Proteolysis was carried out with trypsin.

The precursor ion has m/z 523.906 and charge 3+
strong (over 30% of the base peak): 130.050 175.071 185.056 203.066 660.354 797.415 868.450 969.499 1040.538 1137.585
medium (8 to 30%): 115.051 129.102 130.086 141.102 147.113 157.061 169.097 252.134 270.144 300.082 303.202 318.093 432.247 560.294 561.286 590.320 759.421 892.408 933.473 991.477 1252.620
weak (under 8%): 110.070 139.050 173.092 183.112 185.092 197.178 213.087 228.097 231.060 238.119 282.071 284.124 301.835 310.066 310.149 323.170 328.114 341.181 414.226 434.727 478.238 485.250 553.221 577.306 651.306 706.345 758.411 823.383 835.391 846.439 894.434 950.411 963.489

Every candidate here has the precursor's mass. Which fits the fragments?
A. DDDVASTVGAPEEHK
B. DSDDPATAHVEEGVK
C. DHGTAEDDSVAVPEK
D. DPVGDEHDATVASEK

The answer is B. How many b and y ions match? 2 for A, 15 for B, 1 for C and 2 for D.

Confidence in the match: confident
Fragment ions: 110.07 H immonium | 129.10 y1-H2O | 130.09 y1-NH3 | 141.10 int PA-CO | 147.11 y1 | 169.10 int PA | 173.09 int AT | 175.07 a2 | 185.06 b2-H2O | 185.09 int DP-CO | 203.07 b2 | 213.09 int DP | 231.06 int DD | 252.13 int PAT-H2O | 270.14 int PAT | 284.12 int DPA | 300.08 b3-H2O | 303.20 y3 | 310.15 int TAH | 318.09 b3 | 328.11 int DDP | 341.18 int PATA | 432.25 y4 | 434.73 y8++ | 478.24 int PATAH | 485.25 y9++ | 560.29 y11-H2O++ | 561.29 y5 | 577.31 int PATAHV | 660.35 y6 | 797.42 y7 | 868.45 y8 | 969.50 y9 | 1040.54 y10 | 1137.59 y11 | 1252.62 y12